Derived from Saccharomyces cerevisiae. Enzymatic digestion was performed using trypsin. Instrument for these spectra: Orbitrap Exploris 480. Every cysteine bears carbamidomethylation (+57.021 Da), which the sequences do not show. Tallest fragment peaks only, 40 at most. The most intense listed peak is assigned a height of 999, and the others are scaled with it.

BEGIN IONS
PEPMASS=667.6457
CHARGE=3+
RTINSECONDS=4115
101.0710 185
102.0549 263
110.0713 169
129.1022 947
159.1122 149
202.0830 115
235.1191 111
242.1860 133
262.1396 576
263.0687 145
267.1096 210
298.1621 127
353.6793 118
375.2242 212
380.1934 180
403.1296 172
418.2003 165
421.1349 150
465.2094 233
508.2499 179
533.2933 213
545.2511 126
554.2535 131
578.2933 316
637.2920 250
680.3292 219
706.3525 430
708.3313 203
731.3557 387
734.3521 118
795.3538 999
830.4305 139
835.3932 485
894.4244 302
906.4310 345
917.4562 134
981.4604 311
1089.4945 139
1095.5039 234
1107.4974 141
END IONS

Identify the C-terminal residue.
Aspartate (D).

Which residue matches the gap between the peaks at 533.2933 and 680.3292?
gap=147.0359; residue=methionine (M) with oxidation; residue mass=147.0354

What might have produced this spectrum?
TPHEIQEANSVDM(ox)SALKD, secure, 99%

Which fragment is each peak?
y2 = 262.1396, y3 = 375.2242, y5 = 533.2933, y6 = 680.3292, y7 = 795.3538, y8 = 894.4244, y9 = 981.4604, y10 = 1095.5039, b4 = 465.2094, b5 = 578.2933, b6 = 706.3525, b6(2+) = 353.6793, b7 = 835.3932, b7(2+) = 418.2003, b8 = 906.4310, b10 = 1107.4974, b10(2+) = 554.2535, y7-64 = 731.3557, y8-64 = 830.4305, y9-64 = 917.4562, b10-18 = 1089.4945, b10-18(2+) = 545.2511, int. NS = 202.0830, int. PH = 235.1191, int. LK = 242.1860, int. DM(ox) = 263.0687, int. HE = 267.1096, int. HEI = 380.1934, int. HEIQ = 508.2499, int. PHEIQE = 734.3521, Imm-Q = 101.0710, Imm-E = 102.0549, Imm-H = 110.0713

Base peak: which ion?
The peak at m/z 795.3538 is the ion y7, which here means the last 7 residues (DMSALKD), charge 1+.

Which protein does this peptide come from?
Cytochrome b-c1 complex subunit Rieske, mitochondrial (RIP1, P08067), residues 122 to 139.

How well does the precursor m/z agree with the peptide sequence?
Against the calculated m/z of 667.6458, the error is -0.2 ppm.

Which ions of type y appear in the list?
y2, y3, y5, y6, y7, y8, y9 and y10.